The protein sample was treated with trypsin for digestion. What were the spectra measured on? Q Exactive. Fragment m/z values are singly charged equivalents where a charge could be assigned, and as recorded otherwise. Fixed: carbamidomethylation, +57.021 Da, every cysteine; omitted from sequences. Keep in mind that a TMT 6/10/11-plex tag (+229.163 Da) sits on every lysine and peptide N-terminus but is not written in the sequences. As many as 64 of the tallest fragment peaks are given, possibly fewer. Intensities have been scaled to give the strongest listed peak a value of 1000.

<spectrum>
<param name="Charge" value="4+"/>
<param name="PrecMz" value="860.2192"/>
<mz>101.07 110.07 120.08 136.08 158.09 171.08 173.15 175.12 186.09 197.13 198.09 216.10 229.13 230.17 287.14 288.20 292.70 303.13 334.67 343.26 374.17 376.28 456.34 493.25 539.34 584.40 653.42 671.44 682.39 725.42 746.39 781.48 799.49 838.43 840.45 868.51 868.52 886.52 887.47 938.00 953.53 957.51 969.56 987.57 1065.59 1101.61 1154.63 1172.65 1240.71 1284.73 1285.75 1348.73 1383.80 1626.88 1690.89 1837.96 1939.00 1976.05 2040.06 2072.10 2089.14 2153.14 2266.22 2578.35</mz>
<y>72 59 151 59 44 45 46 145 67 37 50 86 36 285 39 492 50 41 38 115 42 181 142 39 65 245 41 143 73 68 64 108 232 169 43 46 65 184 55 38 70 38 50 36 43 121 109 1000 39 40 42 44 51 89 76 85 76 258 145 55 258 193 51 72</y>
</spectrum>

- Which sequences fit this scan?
    LLQSQSTNAILTTFNEVNMKPVM(ox)DLR, very likely

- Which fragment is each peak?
  175.12 is y1, 288.20 is y2, 746.39 is y6, 1348.73 is y9, 1690.89 is y12, 1837.96 is y13, 1939.00 is y14, 2040.06 is y15, 2153.14 is y16, 2266.22 is y17, 343.26 is b1, 456.34 is b2, 584.40 is b3, 671.44 is b4, 799.49 is b5, 886.52 is b6, 987.57 is b7, 1101.61 is b8, 1172.65 is b9, 1285.75 is b10, 158.09 is y1-NH3, 682.39 is y6-CH4SO, 1284.73 is y9-CH4SO, 1383.80 is y10-CH4SO, 1626.88 is y12-CH4SO, 1976.05 is y15-CH4SO, 2089.14 is y16-CH4SO, 653.42 is b4-H2O, 781.48 is b5-H2O, 868.51 is b6-H2O, 969.56 is b7-H2O, 1154.63 is b9-H2O, 2072.10 is b17-H2O, 186.09 is int NA, 197.13 is int PV, 198.09 is int QS-H2O, 216.10 is int QS, 287.14 is int TNA, 303.13 is int SQS, 374.17 is int STNA, 101.07 is imm Q, 120.08 is imm F, 230.17 is cleaved tag

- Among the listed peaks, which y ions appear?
  y1, y2, y6, y9, y12, y13, y14, y15, y16 and y17.